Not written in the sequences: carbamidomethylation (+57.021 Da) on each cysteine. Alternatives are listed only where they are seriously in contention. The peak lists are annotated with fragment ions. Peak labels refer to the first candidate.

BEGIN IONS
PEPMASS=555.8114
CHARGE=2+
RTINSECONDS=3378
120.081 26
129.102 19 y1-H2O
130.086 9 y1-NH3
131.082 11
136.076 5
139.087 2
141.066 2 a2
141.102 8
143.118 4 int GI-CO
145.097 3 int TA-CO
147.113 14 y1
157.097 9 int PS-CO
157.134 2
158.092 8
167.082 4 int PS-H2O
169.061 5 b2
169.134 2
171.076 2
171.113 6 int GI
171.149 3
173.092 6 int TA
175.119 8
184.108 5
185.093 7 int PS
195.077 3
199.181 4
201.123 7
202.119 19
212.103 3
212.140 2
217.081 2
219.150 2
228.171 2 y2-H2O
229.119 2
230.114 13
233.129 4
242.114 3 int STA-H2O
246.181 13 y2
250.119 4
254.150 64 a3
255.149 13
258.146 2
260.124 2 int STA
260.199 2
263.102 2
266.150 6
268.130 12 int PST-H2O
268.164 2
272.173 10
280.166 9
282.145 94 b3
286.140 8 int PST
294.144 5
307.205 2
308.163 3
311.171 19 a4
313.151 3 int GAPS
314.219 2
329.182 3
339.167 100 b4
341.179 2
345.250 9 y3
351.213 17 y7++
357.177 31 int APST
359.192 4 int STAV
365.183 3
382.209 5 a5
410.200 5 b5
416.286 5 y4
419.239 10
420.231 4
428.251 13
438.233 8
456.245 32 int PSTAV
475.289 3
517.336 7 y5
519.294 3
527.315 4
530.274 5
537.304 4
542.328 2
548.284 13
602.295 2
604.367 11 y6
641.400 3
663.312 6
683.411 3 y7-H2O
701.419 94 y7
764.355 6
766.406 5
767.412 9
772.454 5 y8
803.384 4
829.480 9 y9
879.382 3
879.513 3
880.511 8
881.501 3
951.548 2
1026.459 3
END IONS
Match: [Gln->pyro-Glu]-QGIGAPSTAVVK
Confidence: 99%
Chemical formula: C49H83N13O16
Error: +0.2 ppm
Share of listed intensity explained: 65%
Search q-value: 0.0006
Stretches of unproven order: Q1-G2

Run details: Sample conditions: organism: Clostridium kluyveri-dominated enrichment culture; material: cell pellet; medium: mineral medium. Cleavage enzyme: trypsin. Acquisition details: instrument Q Exactive, fragmentation HCD.